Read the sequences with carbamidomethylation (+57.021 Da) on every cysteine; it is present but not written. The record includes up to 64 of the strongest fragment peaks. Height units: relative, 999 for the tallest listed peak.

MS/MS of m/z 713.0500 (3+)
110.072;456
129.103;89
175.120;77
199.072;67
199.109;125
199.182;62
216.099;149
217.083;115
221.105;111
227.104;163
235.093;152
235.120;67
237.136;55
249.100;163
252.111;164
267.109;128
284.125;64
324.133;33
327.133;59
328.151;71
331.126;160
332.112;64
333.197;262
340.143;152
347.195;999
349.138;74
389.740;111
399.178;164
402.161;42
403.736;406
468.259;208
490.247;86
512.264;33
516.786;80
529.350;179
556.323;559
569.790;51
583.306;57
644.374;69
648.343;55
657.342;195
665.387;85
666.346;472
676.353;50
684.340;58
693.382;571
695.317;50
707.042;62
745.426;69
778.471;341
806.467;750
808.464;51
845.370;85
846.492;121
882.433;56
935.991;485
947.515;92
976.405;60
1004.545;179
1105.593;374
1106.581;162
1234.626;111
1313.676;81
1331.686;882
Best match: RALSQHLPETGTTTDQLLR
Est. probability: 0.90
Molecular formula: C90H153N29O31
Monoisotopic mass: 2136.1287 Da
Precursor error: -0.3 ppm
Explained intensity: 67%
Backbone bonds with an ion: 11 of 18
Organism: Homo sapiens
Precursor neutral mass: 2136.128 Da
Residues whose order the peaks leave open: R1-Q5, Q16-L18
What each peak is:
110.072,Imm-H
175.120,y1+
199.072,int. TD-H2O
199.109,int. PE-CO
216.099,int. SQ
217.083,int. TD
227.104,int. PE
328.151,int. PET
347.195,b6++
403.736,b7++
516.786,b9++
529.350,y4+
556.323,b5+
644.374,y5+
657.342,y12-H2O++
665.387,a6+
666.346,y12++
676.353,b6-NH3+
693.382,b6+
707.042,precursor-H2O+++
745.426,y6+
778.471,a7+
806.467,b7+
947.515,y8+
1004.545,y9+
1105.593,y10+
1234.626,y11+
1313.676,y12-H2O+
1331.686,y12+

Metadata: The sample was taken from Homo sapiens. The fragmentation method was HCD.